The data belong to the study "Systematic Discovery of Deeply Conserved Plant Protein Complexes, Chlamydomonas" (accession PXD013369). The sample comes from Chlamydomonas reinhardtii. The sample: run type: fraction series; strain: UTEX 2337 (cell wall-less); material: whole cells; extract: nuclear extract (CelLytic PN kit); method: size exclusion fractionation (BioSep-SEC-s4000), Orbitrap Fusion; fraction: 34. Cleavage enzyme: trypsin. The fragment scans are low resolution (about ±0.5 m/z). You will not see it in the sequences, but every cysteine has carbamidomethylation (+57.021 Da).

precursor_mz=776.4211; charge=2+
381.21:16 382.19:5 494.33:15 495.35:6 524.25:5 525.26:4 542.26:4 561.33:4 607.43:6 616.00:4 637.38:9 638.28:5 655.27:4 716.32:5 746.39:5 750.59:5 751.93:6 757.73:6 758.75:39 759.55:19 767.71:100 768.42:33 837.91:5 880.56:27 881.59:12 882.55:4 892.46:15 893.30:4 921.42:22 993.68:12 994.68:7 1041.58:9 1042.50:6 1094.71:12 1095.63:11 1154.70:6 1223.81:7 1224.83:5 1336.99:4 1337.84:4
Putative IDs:
- QSLETICLLLSFK (0.95)
Chemical formula: C70H118N16O21S
Bond coverage: 7 of 12
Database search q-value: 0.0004
From protein: Serine/threonine-protein phosphatase (CHLRE_06g292550v5, Q9XGU3)
Precursor neutral mass: 1550.828 Da
Peak assignments:
ion	m/z
y3	381.21
y4	494.33
y5	607.43
y7	880.56
y8	993.68
y9	1094.71
y10	1223.81
b5-NH3	542.26
b9-NH3	1041.58
b10-NH3	1154.70
p-H2O²⁺	767.71
y3 M+1	382.19
y4 M+1	495.35
y7 M+1	881.59
y8 M+1	994.68
b9-NH3 M+1	1042.50
y10 M+1	1224.83